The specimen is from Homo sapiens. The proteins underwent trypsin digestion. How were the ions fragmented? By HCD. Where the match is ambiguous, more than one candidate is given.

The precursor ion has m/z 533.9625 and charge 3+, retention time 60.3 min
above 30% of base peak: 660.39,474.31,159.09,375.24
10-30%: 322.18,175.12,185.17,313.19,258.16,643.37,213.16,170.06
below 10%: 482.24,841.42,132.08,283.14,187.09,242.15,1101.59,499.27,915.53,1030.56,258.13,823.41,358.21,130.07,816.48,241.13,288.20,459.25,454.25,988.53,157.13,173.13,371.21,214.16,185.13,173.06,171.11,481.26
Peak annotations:
mz,ion
660.39,y5
474.31,y4
159.09,imm W
375.24,y3
322.18,y5-NH3^2
175.12,y1
313.19,b3
482.24,b4-NH3
841.42,b8
242.15,b2
499.27,b4
258.13,AW internal
823.41,b8-H2O
358.21,y3-NH3
816.48,y7
288.20,y2
988.53,y9
157.13,LA-CO internal
371.21,LAW internal
214.16,a2
185.13,LA internal
173.06,GD internal
171.11,IG internal
481.26,b4-H2O
Possible peptides:
1) QLAWIGDGVWVSIR [very strong]
Formula: C75H114N20O19; Calculated mass: 1598.8569 Da; Error: +5.5 ppm; From protein: C-Jun-amino-terminal kinase-interacting protein 3 (MAPK8IP3, Q9UPT6); Residues: 1093-1106; Taxon: Homo sapiens; Observed mass: 1598.866 Da; Order not fixed by the main ion series: Q1-L2, G6-D7